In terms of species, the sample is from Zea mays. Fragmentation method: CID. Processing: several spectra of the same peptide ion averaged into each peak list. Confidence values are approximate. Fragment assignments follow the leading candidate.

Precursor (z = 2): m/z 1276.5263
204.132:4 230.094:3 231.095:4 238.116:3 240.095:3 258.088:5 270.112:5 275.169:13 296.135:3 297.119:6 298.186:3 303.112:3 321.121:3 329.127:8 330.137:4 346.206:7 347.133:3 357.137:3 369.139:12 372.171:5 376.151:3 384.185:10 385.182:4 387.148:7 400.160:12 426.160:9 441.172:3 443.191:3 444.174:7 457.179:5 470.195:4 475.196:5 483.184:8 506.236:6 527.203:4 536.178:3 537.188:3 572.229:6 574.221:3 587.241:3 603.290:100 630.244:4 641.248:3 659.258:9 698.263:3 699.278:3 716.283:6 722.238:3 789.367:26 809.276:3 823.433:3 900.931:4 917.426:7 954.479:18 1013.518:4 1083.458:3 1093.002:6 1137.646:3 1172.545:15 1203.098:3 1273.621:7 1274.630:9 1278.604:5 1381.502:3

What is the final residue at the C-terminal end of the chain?
Lysine, i.e. K.

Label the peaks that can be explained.
* 204.132 = y2 +GK
* 275.169 = y3 +A
* 346.206 = y4 +A
* 506.236 = y5 +C(cam)
* 603.290 = y6 +P
* 789.367 = y7 +W
* 917.426 = y8 +Q
* 1172.545 = y11 +PSA
* 1083.458 = y21++
* 387.148 = b3 +EEQ
* 444.174 = b4 +G
* 572.229 = b6 +GA
* 659.258 = b7 +S
* 716.283 = b8 +G
* 369.139 = b3-H2O
* 426.160 = b4-H2O
* 483.184 = b5-H2O
* 641.248 = b7-H2O
* 698.263 = b8-H2O
* 231.095 = a2
* 230.094 = internal-PC(cam)-CO
* 258.088 = internal-PC(cam)
* 270.112 = internal-GPD
* 303.112 = internal-C(cam)AA
* 329.127 = internal-PC(cam)A
* 357.137 = internal-SGPD
* 376.151 = internal-PDY
* 384.185 = internal-PSAQ
* 400.160 = internal-PC(cam)AA
* 457.179 = internal-PC(cam)AAG
* 536.178 = internal-PDYC(cam)
* 385.182 = internal-PSAQ isotope

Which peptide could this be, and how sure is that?
EEQGGASGPDYC(cam)EPSAQWPC(cam)AAGK, probability 99%

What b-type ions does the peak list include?
b3, b4, b6, b7 and b8.